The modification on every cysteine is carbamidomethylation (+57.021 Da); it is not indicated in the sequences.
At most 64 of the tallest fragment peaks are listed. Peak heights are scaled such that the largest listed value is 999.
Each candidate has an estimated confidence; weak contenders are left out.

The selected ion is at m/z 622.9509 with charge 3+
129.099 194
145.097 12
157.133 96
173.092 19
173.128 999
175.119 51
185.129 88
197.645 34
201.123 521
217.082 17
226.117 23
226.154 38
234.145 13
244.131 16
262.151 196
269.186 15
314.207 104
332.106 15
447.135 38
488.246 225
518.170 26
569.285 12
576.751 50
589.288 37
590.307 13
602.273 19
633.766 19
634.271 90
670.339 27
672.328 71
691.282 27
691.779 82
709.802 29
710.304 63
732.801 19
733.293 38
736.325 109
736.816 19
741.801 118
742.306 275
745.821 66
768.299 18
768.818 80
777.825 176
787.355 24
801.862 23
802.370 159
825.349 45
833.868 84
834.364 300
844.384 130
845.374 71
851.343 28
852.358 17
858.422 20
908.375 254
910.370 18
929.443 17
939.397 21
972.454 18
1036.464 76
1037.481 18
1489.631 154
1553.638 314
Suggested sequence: TVIATDDDKGDM[+15.9949]TPESR (prob. 99%)
PTMs: oxidation on M12
Formula: C74H123N21O33S
Calculated monoisotopic mass: 1865.8313 Da
Error: -0.2 ppm
Explained intensity: 68%
From protein: N-acetylglucosamine-induced protein 1 (SMACR_08878, A0A8S9A4X3)
Residues: 247-263
Species: Sordaria macrospora
Neutral mass: 1865.831 Da
Fragment ions:
175.12: y(1)
262.15: y(2)
488.25: y(4)
589.29: y(5)
736.33: y(6)
908.38: y(8)
1036.46: y(9)
633.77: y(11) 2+
691.28: y(12) 2+
741.80: y(13) 2+
1553.64: y(14)
833.87: y(15) 2+
201.12: b(2)
314.21: b(3)
672.33: y(6)-CH4SO
787.36: y(7)-CH4SO
844.38: y(8)-CH4SO
709.80: y(13)-CH4SO 2+
732.80: y(13)-H2O 2+
733.29: y(13)-NH3 2+
1489.63: y(14)-CH4SO
768.82: y(14)-NH3 2+
801.86: y(15)-CH4SO 2+
825.35: y(15)-NH3 2+
173.13: a(2)
145.10: int. AT-CO
157.13: int. IA-CO
173.09: int. AT
185.13: int. IA
217.08: int. TD
244.13: int. DK
332.11: int. TDD
447.14: int. TDDD

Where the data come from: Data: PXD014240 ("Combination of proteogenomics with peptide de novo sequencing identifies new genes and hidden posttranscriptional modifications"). The sample is from Sordaria macrospora. The sample: strain: R19027 (wild type); genotype: wild type; genome: PRJNA391581; material: mycelium; time: 7 days; medium: BMM liquid medium; method: trypsin digestion, pH 8. Protein cleavage by trypsin.